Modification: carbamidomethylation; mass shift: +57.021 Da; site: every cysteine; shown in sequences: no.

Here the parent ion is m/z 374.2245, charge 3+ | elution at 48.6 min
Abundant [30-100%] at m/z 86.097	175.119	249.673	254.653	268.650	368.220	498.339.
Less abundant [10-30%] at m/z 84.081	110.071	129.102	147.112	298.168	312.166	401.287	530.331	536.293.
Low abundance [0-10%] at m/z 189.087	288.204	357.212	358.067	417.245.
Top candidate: LREHSPLLR, 99%
Elemental formula: C49H85N17O13; Monoisotopic mass: 1119.6513 Da; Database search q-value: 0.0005; Source protein: Phosphate acetyltransferase (pta, Q88PS4); Location: 186-194
Assignments:
86.097 imm. L/I
110.071 imm. H
175.119 y1
249.673 y4++
268.650 b4++
288.204 y2
312.166 b5++
368.220 parent-H2O+++
401.287 y3
498.339 y4
536.293 b4

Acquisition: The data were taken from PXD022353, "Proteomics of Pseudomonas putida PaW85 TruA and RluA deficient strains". The sample was obtained from Pseudomonas putida KT2440. The protease used was trypsin. What were the spectra measured on? LTQ Orbitrap XL.